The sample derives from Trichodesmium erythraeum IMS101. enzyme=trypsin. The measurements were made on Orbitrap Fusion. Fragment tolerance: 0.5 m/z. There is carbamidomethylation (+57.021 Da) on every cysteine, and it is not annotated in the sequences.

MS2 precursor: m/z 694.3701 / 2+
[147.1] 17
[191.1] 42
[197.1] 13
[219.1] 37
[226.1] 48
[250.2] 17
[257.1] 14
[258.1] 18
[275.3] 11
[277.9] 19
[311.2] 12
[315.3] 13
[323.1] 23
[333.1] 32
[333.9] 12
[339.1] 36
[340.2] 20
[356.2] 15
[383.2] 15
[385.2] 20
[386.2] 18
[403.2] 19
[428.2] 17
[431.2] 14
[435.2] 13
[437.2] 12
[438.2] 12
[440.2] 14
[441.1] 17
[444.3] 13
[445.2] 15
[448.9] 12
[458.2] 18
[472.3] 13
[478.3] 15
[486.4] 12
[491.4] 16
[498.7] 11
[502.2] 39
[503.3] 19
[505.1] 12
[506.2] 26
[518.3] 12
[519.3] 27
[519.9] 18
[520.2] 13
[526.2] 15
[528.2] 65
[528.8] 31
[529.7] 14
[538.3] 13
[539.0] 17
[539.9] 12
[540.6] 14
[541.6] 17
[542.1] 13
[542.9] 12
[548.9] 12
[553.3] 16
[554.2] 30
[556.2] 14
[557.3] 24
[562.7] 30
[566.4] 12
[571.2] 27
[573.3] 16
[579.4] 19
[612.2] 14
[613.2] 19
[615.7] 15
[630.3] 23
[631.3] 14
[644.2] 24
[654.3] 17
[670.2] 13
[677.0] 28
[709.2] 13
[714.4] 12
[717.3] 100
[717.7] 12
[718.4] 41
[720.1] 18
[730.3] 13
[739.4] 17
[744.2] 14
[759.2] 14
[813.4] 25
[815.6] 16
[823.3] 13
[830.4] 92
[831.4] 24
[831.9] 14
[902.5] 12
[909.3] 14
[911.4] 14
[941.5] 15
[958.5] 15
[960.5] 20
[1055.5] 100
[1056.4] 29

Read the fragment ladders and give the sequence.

The uncharged mass of the precursor at m/z 694.3701 (2+) is 1386.726 Da.

y series, read from the C-terminus, beginning at water plus a proton (19.018):
y1 147.1: +128.1 = K/Q
y3 403.2: +256.1 = tentatively K/Q + K/Q
y4 502.2: +99.0 = V
y5 630.3: +128.1 = K/Q
y6 717.3: +87.0 = S
y7 830.4: +113.1 = L/I
y8 958.5: +128.1 = K/Q
y9 1055.5: +97.0 = P
From the last y ion up to MH+: 332.2 = a gap, not read here

b series from the N-terminal end, starting value H+ (1.007):
b2 219.1: +218.1 = a gap consistent with A + F, or A + M(+15.99), or M + S
b3 333.1: +114.0 = N

Partial sequence: {218.1}NP(K/Q)LS(K/Q)V{256.1}(K/Q). I and L are not distinguished.

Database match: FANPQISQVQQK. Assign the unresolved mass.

FA accounts for the 218.1 gap (calc. 218.106).
QQ accounts for the 256.1 gap (calc. 256.117).
Its calculated mass is 1386.726 Da, and the precursor gives 1386.726.

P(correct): 0.99
Explained peaks: 147.1 y1, 191.1 a2, 219.1 b2, 257.1 y2-H2O, 258.1 y2-NH3, 333.1 b3, 403.2 y3, 502.2 y4, 528.2 y9^2, 612.2 y5-H2O, 613.2 y5-NH3, 630.3 y5, 654.3 b6-NH3, 717.3 y6, 830.4 y7, 831.4 y7+i, 941.5 y8-NH3, 958.5 y8, 1055.5 y9, 1056.4 y9+i